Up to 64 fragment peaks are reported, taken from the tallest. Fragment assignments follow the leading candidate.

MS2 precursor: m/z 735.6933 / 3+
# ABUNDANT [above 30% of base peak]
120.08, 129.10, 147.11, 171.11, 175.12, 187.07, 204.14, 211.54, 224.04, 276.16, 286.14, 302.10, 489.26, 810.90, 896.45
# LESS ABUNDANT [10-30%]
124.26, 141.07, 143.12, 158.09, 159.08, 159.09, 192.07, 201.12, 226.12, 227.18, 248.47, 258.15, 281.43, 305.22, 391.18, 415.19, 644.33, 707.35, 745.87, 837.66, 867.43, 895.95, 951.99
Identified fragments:
120.08	imm(F)
129.10	y1-H2O
143.12	internal LG-CO
147.11	y1
159.08	a2
171.11	internal LG
187.07	b2
227.18	internal LI
258.15	y2-H2O
276.16	y2
286.14	internal DLG
302.10	b3
391.18	y3
415.19	b4
644.33	y12(2+)
810.90	y15(2+)
867.43	y16(2+)
895.95	y17(2+)
896.45	y17(2+) isotope
Match: N[Deamidated]ADLGLAFDGDGDRLIAVDEK
Estimated confidence: 0.60
Alternatives: N[Deamidated]ADIGLAFDGDGDRLIAVDEK - 0.25
Measured neutral mass: 2204.058 Da

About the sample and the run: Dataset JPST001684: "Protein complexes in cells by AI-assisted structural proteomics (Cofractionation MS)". Source organism: Bacillus subtilis subsp. subtilis str. 168. Recorded for this sample: strain: 168. The peptides result from digestion with trypsin. The mass spectrometer was Q Exactive.